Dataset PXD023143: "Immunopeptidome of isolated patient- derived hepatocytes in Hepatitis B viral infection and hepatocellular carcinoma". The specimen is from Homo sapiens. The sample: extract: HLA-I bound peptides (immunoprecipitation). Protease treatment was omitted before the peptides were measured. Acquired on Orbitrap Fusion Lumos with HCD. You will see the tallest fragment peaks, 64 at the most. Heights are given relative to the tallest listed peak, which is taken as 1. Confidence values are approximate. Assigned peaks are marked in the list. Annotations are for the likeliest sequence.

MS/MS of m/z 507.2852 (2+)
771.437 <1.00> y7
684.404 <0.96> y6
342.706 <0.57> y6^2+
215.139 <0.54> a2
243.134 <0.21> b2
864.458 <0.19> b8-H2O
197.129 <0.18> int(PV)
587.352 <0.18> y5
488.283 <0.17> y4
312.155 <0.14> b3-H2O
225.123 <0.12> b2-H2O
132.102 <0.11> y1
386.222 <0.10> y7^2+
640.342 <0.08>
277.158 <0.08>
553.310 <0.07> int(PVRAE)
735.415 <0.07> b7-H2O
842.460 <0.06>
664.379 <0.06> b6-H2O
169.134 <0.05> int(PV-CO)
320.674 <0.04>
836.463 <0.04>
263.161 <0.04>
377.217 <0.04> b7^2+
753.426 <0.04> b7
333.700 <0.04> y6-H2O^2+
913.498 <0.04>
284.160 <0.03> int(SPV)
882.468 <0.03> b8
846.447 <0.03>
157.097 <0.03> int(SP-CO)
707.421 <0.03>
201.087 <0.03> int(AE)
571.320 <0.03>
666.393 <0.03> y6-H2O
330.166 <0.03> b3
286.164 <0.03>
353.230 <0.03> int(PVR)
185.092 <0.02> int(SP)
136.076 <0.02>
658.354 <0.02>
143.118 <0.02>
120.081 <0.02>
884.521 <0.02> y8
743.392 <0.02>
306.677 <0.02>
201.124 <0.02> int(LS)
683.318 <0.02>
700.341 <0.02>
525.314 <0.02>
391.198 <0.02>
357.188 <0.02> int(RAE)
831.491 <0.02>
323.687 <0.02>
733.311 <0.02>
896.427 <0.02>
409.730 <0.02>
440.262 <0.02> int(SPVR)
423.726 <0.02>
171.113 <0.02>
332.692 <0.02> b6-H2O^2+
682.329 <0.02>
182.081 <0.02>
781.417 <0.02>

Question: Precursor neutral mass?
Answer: First m/z − 1.00728, then × 2: 1012.556 Da.

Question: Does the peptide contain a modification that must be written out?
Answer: No, none.

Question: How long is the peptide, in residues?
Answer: It has 9 residues.

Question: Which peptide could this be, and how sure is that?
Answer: ELSPVRAEL 0.99

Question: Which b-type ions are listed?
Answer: b2, b3, b7 and b8.